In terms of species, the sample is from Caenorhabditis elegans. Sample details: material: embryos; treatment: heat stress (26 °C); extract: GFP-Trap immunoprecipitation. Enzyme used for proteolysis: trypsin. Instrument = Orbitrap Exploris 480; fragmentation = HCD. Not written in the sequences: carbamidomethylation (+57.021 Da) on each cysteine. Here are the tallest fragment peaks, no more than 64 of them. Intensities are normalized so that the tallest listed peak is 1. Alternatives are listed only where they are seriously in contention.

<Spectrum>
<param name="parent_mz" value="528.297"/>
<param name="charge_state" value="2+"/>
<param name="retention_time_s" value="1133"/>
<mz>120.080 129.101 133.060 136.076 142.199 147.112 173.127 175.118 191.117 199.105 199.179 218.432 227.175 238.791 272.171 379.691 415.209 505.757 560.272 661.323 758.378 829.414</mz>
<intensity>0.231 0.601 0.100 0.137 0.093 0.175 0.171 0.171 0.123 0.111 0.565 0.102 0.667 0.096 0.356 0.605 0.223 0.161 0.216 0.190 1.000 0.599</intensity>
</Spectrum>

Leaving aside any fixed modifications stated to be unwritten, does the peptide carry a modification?
No reportable modification.

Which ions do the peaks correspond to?
* 175.118 = y1 +R
* 272.171 = y2 +P
* 560.272 = y5 +SNS
* 661.323 = y6 +T
* 758.378 = y7 +P
* 379.691 = y7^2+
* 829.414 = y8 +A
* 415.209 = y8^2+
* 227.175 = b2 +IL
* 199.179 = a2
* 199.105 = int(PT)

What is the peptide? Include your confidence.
ILAPTSNSPR
Probability correct: 99%
Close rivals: n/a

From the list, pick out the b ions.
b2.

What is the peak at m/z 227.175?
mz=227.175; ion=b2; description=the first 2 residues (IL), charge 1+

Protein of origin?
CCR4-NOT transcription complex subunit 4 (ntl-4, W6RTE4), residues 264 to 273.